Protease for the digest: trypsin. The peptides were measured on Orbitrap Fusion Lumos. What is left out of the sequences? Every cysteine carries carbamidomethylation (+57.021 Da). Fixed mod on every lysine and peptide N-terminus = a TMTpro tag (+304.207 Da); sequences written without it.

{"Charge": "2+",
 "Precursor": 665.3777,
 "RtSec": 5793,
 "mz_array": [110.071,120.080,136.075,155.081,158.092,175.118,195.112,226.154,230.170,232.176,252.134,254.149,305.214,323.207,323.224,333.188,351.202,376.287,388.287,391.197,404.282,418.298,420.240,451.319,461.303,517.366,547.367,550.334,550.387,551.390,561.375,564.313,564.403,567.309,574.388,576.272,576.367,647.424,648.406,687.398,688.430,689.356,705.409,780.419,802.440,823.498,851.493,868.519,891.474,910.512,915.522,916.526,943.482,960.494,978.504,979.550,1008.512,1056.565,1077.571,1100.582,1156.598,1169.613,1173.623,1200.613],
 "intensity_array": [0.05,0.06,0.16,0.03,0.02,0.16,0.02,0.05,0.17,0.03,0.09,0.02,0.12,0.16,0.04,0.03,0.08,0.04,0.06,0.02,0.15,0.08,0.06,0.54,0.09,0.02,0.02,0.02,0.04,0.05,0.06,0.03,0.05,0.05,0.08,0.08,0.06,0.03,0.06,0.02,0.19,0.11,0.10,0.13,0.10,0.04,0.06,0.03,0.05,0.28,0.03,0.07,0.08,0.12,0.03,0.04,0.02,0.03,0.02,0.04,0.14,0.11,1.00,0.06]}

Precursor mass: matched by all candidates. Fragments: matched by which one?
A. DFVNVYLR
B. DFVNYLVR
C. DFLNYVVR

B, which is DFVNYLVR. Matching the b and y ions to the spectrum gives 6 for A, 8 for B and 5 for C.

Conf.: near certain, 99%
Peak assignments:
- immonium F, 120.080
- immonium Y, 136.075
- y(1)-NH3, 158.092
- y(1), 175.118
- cleaved tag, 305.214
- b(1), 420.240
- y(4), 550.334
- b(2), 567.309
- b(4), 780.419
- y(7), 910.512
- b(5), 943.482
- b(6), 1056.565